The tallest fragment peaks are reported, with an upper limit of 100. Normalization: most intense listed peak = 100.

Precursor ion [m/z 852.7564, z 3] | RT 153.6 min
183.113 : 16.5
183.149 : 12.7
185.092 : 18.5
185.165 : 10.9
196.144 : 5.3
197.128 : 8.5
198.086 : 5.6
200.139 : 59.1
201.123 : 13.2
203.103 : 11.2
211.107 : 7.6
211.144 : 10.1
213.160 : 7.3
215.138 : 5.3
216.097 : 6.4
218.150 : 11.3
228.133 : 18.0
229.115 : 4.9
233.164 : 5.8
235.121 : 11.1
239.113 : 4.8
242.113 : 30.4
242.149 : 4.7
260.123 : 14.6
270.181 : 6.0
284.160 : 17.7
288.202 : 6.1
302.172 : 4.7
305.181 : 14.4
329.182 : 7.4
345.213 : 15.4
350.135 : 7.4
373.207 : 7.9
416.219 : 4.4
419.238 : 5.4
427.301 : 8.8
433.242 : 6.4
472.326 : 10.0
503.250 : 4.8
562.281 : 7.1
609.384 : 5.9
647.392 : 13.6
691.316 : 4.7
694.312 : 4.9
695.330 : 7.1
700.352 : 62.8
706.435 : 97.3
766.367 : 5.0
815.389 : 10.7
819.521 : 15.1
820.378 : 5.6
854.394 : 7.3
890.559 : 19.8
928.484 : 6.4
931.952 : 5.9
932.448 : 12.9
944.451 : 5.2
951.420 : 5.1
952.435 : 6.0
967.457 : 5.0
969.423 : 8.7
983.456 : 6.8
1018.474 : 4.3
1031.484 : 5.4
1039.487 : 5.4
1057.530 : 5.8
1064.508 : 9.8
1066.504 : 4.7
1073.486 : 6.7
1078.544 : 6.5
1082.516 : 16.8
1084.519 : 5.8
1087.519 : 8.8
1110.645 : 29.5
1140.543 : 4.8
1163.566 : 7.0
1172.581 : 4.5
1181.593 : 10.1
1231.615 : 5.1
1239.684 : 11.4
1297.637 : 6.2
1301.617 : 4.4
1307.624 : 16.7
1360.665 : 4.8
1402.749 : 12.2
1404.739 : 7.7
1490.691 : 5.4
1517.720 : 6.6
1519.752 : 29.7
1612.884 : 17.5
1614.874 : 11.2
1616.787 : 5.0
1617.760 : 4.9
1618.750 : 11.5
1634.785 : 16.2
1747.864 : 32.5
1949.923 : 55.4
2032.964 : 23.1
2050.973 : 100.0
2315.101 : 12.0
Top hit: QLFGDC[+57.0215]GRPLVAWQIDPFGHSR 0.60
Observed mass: 2555.247 Da
Identified fragments: 242.149 -> b2; 700.352 -> y6; 815.389 -> y7; 1031.484 -> b9; 1039.487 -> y9-NH3; 1084.519 -> y19++; 1297.637 -> b12-NH3; 2315.101 -> y20

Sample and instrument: The sample was obtained from Schistosoma mansoni. Recorded for this sample: material: male posterior third (back end); time: adult, 45 days after mouse infection; sex: male. The protease here was trypsin.